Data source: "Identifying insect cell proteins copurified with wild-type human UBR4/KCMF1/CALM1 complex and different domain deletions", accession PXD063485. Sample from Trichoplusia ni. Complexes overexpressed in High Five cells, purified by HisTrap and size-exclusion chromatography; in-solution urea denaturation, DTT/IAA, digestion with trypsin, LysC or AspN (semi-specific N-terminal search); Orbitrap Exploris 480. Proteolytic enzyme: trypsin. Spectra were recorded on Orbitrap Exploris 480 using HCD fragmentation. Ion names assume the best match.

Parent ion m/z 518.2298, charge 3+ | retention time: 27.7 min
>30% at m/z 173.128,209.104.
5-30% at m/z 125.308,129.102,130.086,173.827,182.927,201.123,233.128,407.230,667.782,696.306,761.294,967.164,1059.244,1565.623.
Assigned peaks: y3 = 407.230 | y5 = 696.306 | b2 = 201.123 | y1-H2O = 129.102 | y1-NH3 = 130.086 | y11-H2O 2+ = 667.782 | a2 = 173.128 | internal AH = 209.104
Top hit: TVAHTM[Oxidation]AEEC[Carbamidomethyl]PYK 90%
PTMs: oxidation on M6 and carbamidomethylation on C10 | Calculated mass: 1551.6698 Da | Organism: Trichoplusia ni | Order taken from the database: T1-V2, A3-E8, E9-C10, P11-K13